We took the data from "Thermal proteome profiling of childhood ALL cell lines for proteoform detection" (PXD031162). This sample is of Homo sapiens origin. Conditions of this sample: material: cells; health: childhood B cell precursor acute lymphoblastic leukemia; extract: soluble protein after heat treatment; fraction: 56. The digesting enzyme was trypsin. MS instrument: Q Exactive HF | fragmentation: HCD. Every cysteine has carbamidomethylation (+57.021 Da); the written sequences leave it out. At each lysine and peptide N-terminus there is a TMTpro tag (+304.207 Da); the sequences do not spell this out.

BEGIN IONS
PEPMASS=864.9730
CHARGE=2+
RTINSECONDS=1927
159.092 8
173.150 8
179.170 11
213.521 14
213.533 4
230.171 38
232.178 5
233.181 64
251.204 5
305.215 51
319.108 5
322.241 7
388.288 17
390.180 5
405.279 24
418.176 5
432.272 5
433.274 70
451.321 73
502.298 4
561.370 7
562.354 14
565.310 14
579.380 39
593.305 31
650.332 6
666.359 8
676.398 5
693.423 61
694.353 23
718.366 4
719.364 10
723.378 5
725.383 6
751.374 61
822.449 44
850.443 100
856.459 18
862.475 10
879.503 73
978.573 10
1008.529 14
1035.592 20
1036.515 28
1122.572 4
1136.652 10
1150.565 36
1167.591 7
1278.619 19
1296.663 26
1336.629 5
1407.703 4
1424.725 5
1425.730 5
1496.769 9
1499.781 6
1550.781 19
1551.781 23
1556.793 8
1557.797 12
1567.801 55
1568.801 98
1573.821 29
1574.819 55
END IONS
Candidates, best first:
1) QCTGVWNQK, 0.99
Elemental formula: C63[13C]14H123N17[15N]4O21S
Precursor mass error: +2.3 ppm
Explained intensity: 62%
Cleavages seen: 8 of 8
From protein: E3 ubiquitin-protein transferase RMND5A (RMND5A, Q9H871)
What each peak is:
mz,ion
159.092,imm. W
305.215,whole tag
319.108,int(CTG)
405.279,a1
418.176,int(CTGV)
433.274,b1
451.321,y1
561.370,y2-H2O
562.354,y2-NH3
565.310,a2
579.380,y2
593.305,b2
666.359,a3
676.398,y3-NH3
693.423,y3
694.353,b3
723.378,a4
751.374,b4
822.449,a5
850.443,b5
856.459,precursor-NH3^2+
862.475,y4-NH3
879.503,y4
978.573,y5
1008.529,a6
1035.592,y6
1036.515,b6
1122.572,a7
1150.565,b7
1278.619,b8
1296.663,y8